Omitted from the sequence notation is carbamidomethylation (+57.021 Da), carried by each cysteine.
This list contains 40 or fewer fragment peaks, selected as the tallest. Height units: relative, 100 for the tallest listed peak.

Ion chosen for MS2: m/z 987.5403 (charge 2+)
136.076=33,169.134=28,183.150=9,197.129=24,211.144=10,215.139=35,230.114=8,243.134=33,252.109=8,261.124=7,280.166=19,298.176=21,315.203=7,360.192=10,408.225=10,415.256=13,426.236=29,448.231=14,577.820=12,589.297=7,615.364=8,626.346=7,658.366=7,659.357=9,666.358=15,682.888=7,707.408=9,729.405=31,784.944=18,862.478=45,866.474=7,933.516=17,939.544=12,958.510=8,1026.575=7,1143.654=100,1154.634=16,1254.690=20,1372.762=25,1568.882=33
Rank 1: Q(+0.98)IYPVTQPLAPVHNPISV
Estimated confidence: good
Next best: nothing close
Elemental formula: C92H144N22O26; Calculated mass: 1973.0622 Da; Matched intensity: 81%; Cleavages seen: 8 of 17; Taxon: Homo sapiens; Precursor neutral mass: 1973.066 Da
Explained peaks: 136.076 (imm Y), 169.134 (internal PV-CO), 183.150 (internal PL-CO), 197.129 (internal PV), 211.144 (internal PL), 215.139 (a2), 230.114 (internal TQ), 243.134 (b2), 252.109 (internal HN), 261.124 (internal YP), 280.166 (internal PVT-H2O), 298.176 (internal PVT), 360.192 (internal YPV), 415.256 (y4), 426.236 (internal PVTQ), 448.231 (internal PVHN), 615.364 (internal PLAPVH), 658.366 (internal PVHNPI), 666.358 (y6), 784.944 (y15²⁺), 862.478 (y8), 866.474 (y16²⁺), 933.516 (y9), 1143.654 (y11), 1254.690 (y12-NH3), 1372.762 (y13), 1568.882 (y15)

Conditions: Organism: Homo sapiens. Sample conditions: material: breast milk. Fragmentation used: HCD.